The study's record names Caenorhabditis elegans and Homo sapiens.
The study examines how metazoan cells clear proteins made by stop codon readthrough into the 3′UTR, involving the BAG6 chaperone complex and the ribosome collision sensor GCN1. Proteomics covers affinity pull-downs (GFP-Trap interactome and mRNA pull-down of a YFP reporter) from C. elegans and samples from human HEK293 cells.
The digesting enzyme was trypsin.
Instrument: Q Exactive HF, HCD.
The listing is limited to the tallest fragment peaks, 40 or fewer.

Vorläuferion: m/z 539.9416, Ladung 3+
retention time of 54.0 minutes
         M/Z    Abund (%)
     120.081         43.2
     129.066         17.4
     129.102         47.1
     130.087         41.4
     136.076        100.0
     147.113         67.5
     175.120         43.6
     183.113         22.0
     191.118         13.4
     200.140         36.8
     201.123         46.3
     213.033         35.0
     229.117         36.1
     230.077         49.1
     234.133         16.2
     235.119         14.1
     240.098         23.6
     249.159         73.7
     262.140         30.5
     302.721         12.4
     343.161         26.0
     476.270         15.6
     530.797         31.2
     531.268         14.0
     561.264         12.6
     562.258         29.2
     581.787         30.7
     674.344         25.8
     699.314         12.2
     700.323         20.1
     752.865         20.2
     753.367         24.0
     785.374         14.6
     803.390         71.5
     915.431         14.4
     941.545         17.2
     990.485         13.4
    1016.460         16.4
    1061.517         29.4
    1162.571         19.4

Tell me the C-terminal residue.
K, lysine.

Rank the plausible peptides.
- IDNLTAENRDLTDK | near certain

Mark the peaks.
y1-H2O 129.102, y1-NH3 130.087, y1 147.113, a2 201.123, b2 229.117, y2 262.140, b3 343.161, y4 476.270, y9^2 531.268, y10^2 581.787, y13^2 752.865, y13^2 isotope 753.367, y8 990.485, y9 1061.517, y10 1162.571

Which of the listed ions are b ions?
b2 and b3.

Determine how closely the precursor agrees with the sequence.
From the calculated m/z, 539.9408, an error of +1.5 ppm follows.